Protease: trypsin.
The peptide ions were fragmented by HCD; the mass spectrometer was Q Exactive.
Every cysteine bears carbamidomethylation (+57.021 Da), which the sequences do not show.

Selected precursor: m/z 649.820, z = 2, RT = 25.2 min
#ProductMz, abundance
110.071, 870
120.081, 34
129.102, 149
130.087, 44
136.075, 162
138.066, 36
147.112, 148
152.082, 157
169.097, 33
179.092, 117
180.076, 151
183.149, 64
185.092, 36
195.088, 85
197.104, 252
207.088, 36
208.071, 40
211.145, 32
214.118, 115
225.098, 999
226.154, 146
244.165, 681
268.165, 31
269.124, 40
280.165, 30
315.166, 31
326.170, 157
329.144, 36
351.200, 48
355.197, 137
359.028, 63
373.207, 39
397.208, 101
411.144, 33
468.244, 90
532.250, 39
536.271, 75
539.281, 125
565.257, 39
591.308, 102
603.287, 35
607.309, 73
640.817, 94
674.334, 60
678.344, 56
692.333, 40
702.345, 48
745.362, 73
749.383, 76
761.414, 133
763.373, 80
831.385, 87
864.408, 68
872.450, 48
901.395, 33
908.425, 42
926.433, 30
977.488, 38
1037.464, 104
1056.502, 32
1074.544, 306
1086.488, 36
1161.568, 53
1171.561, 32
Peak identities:
147.112: y1 +K
244.165: y2 +P
373.207: y3 +E
536.271: y4 +Y
607.309: y5 +A
678.344: y6 +A
749.383: y7 +A
864.408: y8 +D
977.488: y9 +L
1074.544: y10 +P
1161.568: y11 +S
225.098: b2 +HS
692.333: b7
763.373: b8 +A
926.433: b9 +Y
129.102: y1-H2O
130.087: y1-NH3
226.154: y2-H2O
355.197: y3-H2O
207.088: b2-H2O
532.250: b5-H2O
603.287: b6-H2O
745.362: b8-H2O
908.425: b9-H2O
1037.464: b10-H2O
197.104: a2
640.817: parent-H2O^2
183.149: internal PL-CO
185.092: internal SP
211.145: internal PL
214.118: internal AAA
326.170: internal PLD
329.144: internal DAAA
397.208: internal PLDA
468.244: internal PLDAA
539.281: internal PLDAAA
110.071: H immonium
136.075: Y immonium
Assignment: HSPLDAAAYEPK
Posterior probability: 99%
Competing matches: none
Modifications: none | Elemental formula: C58H87N15O19 | Intensity explained: 78% | Backbone bonds with an ion: 11 of 11 | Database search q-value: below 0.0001 | Precursor neutral mass: 1297.625 Da